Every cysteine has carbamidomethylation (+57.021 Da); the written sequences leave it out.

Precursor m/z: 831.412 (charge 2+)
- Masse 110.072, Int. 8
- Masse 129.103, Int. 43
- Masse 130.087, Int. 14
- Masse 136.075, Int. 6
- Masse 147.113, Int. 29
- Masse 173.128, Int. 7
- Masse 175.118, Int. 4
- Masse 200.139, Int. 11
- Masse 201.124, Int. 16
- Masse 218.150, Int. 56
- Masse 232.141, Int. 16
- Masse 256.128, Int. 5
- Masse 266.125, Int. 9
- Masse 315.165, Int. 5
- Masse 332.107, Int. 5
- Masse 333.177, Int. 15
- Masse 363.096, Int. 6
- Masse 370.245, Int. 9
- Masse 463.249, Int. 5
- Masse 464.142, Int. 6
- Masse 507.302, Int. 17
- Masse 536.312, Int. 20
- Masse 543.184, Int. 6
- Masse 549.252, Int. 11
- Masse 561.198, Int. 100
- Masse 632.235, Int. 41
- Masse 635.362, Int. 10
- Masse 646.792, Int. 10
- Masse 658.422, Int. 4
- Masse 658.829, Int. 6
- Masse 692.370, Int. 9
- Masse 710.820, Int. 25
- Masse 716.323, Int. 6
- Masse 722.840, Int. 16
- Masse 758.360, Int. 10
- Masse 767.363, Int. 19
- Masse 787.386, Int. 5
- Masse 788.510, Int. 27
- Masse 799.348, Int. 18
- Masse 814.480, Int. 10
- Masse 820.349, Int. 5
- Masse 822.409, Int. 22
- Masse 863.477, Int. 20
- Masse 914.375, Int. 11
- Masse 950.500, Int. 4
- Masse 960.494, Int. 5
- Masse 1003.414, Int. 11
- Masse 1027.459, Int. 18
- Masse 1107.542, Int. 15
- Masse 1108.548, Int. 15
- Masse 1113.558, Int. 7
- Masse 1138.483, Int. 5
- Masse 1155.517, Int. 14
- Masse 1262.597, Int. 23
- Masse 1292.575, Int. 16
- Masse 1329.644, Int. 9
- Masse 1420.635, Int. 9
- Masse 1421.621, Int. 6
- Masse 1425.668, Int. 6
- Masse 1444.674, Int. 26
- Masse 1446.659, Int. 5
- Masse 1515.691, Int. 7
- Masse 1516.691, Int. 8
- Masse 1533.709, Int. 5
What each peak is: 147.113 = y(1)+ +K, 218.150 = y(2)+ +A, 333.177 = y(3)+ +D, 549.252 = y(5)+ +SE, 799.348 = y(7)+ +SY, 914.375 = y(8)+ +D, 1027.459 = y(9)+ +L, 1155.517 = y(10)+ +Q, 1292.575 = y(11)+ +H, 646.792 = y(11)++, 1420.635 = y(13)+ +GA, 710.820 = y(13)++, 1533.709 = y(14)+ +L, 767.363 = y(14)++, 370.245 = b(4)+, 507.302 = b(5)+ +H, 635.362 = b(6)+ +Q, 863.477 = b(8)+ +LD, 950.500 = b(9)+ +S, 1329.644 = b(12)+ +YSE, 1444.674 = b(13)+ +D, 722.840 = b(13)++, 758.360 = b(14)++ +A, 129.103 = y(1)-H2O+, 130.087 = y(1)-NH3+, 200.139 = y(2)-H2O+, 201.124 = y(2)-NH3+, 315.165 = y(3)-H2O+, 1138.483 = y(10)-NH3+, 1516.691 = y(14)-NH3+, 822.409 = precursor-H2O++, 266.125 = internal HQ, 332.107 = internal SED, 110.072 = immonium H, 136.075 = immonium Y
Top hit: KLGAHQLDSYSEDAK - 0.99
PTMs: none
Chemical formula: C71H112N20O26
Monoisotopic mass: 1660.8057 Da
Bonds covered: 12 of 14
From protein: Prostasin (PRSS8, Q16651)
Position in protein: 99-113
Residues whose order the peaks leave open: G3-A4, S11-E12

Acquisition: The sample comes from Homo sapiens. Sample details: material: saliva; clinical group: healthy; fraction: 6. Fragmentation used: HCD.